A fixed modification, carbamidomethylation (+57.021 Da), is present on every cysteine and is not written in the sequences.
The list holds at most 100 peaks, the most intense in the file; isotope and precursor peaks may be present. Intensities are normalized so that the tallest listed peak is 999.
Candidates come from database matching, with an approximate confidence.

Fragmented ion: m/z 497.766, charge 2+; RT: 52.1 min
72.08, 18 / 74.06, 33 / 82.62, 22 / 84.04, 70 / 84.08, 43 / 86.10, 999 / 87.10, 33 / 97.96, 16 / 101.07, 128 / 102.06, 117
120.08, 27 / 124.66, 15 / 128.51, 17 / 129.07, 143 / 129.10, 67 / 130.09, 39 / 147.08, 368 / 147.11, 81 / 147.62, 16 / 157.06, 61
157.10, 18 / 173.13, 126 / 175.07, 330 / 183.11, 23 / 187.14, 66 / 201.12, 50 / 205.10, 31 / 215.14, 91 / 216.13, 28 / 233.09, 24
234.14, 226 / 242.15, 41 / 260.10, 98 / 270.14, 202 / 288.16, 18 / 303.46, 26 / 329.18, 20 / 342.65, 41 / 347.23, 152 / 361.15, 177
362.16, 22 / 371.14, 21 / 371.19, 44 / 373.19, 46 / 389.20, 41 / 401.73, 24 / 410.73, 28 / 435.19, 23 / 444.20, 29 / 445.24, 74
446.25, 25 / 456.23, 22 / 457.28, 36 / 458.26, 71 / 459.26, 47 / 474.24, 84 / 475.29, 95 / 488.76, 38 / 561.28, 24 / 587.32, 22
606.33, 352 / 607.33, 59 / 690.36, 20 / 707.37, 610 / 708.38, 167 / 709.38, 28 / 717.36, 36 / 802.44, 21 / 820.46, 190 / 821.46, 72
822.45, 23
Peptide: SSLTMQISK
Confidence in the match: 99%
Not ruled out: none
Modifications: none | Monoisotopic mass: 993.5165 Da | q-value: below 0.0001 | Precursor neutral mass: 993.517 Da | Residues the ladder does not order: none
Assignments:
147.11	y1
234.14	y2
347.23	y3
475.29	y4
606.33	y5
707.37	y6
820.46	y7
410.73	y7 2+
175.07	b2
288.16	b3
389.20	b4
129.10	y1-H2O
130.09	y1-NH3
216.13	y2-H2O
457.28	y4-H2O
458.26	y4-NH3
802.44	y7-H2O
401.73	y7-H2O 2+
445.24	y8-H2O 2+
157.06	b2-H2O
270.14	b3-H2O
371.19	b4-H2O
147.08	a2
488.76	parent-H2O 2+
173.13	int SL-CO
183.11	int SL-H2O
187.14	int LT-CO
201.12	int SL
205.10	int TM-CO
215.14	int LT
233.09	int TM
242.15	int QI
260.10	int MQ
361.15	int TMQ
373.19	int MQI
474.24	int LTMQ
74.06	immonium T
84.04	immonium Q-NH3
84.08	immonium K-NH3
86.10	immonium L/I
101.07	immonium Q
87.10	immonium L/I 13C
362.16	int TMQ 13C
459.26	y4-NH3 13C
607.33	y5 13C
708.38	y6 13C
709.38	y6 13C2
821.46	y7 13C

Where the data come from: The sample under study is from Bacillus atrophaeus ATCC 9372. Conditions of this sample: strain: ATCC 9372; material: spores; extract: SDS-PAGE single band, trypsin digest. Digestion of the proteins employed trypsin. Instrument used: Q Exactive HF.